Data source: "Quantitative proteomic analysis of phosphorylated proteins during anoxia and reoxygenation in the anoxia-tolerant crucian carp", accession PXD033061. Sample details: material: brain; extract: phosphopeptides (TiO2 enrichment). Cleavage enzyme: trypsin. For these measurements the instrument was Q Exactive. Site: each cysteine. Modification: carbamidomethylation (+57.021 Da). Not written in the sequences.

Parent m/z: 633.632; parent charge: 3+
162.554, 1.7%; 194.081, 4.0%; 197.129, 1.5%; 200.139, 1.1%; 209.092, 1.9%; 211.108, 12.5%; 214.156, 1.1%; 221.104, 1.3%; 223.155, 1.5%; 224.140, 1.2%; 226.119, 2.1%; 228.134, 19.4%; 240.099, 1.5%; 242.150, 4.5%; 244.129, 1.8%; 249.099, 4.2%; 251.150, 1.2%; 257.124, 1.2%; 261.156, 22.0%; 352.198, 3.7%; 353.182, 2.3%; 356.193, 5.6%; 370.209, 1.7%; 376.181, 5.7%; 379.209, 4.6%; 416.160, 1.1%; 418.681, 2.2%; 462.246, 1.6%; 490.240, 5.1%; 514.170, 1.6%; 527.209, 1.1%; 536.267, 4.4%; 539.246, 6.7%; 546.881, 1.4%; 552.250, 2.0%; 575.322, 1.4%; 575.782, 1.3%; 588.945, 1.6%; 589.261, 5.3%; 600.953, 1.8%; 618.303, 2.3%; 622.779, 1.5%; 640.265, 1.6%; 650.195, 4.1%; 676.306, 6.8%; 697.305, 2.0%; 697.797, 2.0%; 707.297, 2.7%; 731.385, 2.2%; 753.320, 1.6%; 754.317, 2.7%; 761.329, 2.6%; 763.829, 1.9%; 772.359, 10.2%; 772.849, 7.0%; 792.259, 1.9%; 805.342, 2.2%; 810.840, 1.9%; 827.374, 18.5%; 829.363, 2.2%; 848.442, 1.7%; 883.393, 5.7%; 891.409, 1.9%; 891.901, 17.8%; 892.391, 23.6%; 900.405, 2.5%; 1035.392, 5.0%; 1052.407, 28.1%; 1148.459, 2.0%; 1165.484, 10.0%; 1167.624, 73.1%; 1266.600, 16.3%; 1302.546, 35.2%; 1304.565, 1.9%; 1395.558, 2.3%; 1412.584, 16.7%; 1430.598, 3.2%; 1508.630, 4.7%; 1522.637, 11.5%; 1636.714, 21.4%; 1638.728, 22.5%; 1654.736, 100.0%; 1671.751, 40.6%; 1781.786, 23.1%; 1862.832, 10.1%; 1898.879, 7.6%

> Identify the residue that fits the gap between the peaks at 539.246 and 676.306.
Gap of 137.060 observed, consistent with residue mass 137.059 for histidine (H).

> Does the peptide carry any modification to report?
No, none to report.

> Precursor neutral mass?
1897.874 Da, found by subtracting 1.00728 from the m/z and multiplying the difference by 3.

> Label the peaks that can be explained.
[(261.156, "y2"), (376.181, "y3"), (539.246, "y4"), (676.306, "y5"), (805.342, "y6"), (892.391, "y7"), (1052.407, "y8"), (1165.484, "y9"), (1302.546, "y10"), (1430.598, "y11"), (772.359, "y12^2"), (1671.751, "y13"), (900.405, "y14^2"), (228.134, "b2"), (356.193, "b3"), (1638.728, "b13"), (244.129, "y2-NH3"), (1035.392, "y8-NH3"), (1148.459, "y9-NH3"), (1412.584, "y11-H2O"), (707.297, "y11-NH3^2"), (763.829, "y12-NH3^2"), (1654.736, "y13-NH3"), (827.374, "y13-H2O^2"), (1781.786, "y14-H2O"), (891.409, "y14-H2O^2"), (891.901, "y14-NH3^2"), (211.108, "b2-NH3"), (200.139, "a2"), (1898.879, "prec"), (214.156, "QL-CO internal"), (223.155, "HI-CO internal"), (242.150, "QL internal"), (251.150, "HI internal"), (257.124, "QQ internal"), (370.209, "QQL internal"), (379.209, "LQH internal"), (514.170, "CSEH internal")]

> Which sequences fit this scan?
VQQLQHICSEHYDNK
Estimated confidence: almost certain

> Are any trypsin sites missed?
Missed cleavages: none.

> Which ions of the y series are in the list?
y2, y3, y4, y5, y6, y7, y8, y9, y10, y11, y12, y13 and y14.

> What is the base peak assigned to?
For m/z 1654.736, the assignment is y13-NH3: the last 13 residues (QLQHICSEHYDNK), charge 1+ after loss of ammonia.

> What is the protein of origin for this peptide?
26S proteasome non-ATPase regulatory subunit 2 (LOC113114687, A0A6P6QYB4, Carassius auratus), residues 599 to 613.